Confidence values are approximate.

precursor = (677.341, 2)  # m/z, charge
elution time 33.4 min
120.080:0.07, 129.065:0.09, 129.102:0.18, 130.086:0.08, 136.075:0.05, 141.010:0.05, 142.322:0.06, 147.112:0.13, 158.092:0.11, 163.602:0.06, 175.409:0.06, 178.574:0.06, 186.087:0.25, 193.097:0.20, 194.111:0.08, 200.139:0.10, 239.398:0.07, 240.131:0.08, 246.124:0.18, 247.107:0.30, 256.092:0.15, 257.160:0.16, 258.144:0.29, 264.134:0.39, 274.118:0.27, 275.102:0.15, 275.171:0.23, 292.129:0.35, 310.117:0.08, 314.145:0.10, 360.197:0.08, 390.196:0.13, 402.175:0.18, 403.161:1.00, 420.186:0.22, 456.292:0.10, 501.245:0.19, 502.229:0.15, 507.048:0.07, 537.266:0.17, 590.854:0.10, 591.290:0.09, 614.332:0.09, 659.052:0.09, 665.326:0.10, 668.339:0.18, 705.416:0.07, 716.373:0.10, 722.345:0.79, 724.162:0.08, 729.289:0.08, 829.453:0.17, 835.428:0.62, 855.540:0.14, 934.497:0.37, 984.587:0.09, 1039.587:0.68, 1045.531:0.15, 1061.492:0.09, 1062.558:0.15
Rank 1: QYQVIGQFDQK - 99%
Modified residues: none; Chemical formula: C61H92N16O19; Theoretical neutral mass: 1352.6725 Da; Intensity explained: 67%; Bond coverage: 9 of 10; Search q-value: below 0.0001; Organism: Flavobacterium johnsoniae
Annotation: y1 +K at 147.112; y2 +Q at 275.171; y3 +D at 390.196; y4 +F at 537.266; y5 +Q at 665.326; y6 +G at 722.345; y7 +I at 835.428; y8 +V at 934.497; y9 +Q at 1062.558; b2 +QY at 292.129; b3 +Q at 420.186; y1-H2O at 129.102; y1-NH3 at 130.086; y2-H2O at 257.160; y2-NH3 at 258.144; y9-NH3 at 1045.531; b2-H2O at 274.118; b2-NH3 at 275.102; b3-H2O at 402.175; b3-NH3 at 403.161; b4-H2O at 501.245; b4-NH3 at 502.229; b5-H2O at 614.332; b9-H2O at 1061.492; a2 at 264.134; precursor-H2O++ at 668.339; int(GQ-CO) at 158.092; int(GQ) at 186.087; imm(F) at 120.080; imm(Y) at 136.075

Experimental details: Organism(s): Flavobacterium johnsoniae UW101. Recorded for this sample: strain: UW101; extract: SDS-PAGE gel bands, trypsin digest. The protease used was trypsin. Data acquired on Orbitrap Fusion Lumos.